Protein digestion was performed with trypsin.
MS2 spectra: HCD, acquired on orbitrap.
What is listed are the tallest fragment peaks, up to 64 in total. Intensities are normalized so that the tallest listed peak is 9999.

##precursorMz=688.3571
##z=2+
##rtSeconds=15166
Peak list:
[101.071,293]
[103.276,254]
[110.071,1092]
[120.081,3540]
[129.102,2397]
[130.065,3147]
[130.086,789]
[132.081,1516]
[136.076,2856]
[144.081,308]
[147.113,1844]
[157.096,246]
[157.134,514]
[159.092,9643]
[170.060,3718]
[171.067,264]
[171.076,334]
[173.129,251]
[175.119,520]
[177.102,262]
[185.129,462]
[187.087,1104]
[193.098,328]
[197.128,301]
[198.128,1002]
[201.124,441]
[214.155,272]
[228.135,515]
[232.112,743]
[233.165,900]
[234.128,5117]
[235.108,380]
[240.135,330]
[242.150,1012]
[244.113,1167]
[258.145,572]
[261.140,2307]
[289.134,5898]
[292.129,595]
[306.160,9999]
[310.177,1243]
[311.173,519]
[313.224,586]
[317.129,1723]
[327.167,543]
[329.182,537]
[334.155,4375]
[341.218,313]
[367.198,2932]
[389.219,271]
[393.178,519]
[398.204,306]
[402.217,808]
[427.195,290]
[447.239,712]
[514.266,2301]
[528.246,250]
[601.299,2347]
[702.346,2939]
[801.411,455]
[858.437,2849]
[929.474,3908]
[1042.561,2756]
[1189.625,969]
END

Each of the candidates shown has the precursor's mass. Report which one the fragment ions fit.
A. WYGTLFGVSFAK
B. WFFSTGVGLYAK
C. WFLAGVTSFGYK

Answer: C
b and y ion matches: 2 for A, 4 for B and 13 for C.

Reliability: 0.99
Fragment annotation:
147.11 → y1
310.18 → y2
367.20 → y3
514.27 → y4
601.30 → y5
702.35 → y6
801.41 → y7
858.44 → y8
929.47 → y9
1042.56 → y10
1189.63 → y11
334.16 → b2
447.24 → b3
129.10 → y1-H2O
130.09 → y1-NH3
306.16 → a2
157.10 → GV internal
157.13 → LA-CO internal
173.13 → VT-CO internal
185.13 → LA internal
201.12 → VT internal
228.14 → AGV internal
235.11 → SF internal
240.14 → GVT-H2O internal
242.15 → LAG internal
258.15 → GVT internal
292.13 → SFG internal
329.18 → AGVT internal
341.22 → LAGV internal
389.22 → FLAG internal
393.18 → TSFG internal
120.08 → imm F
136.08 → imm Y
159.09 → imm W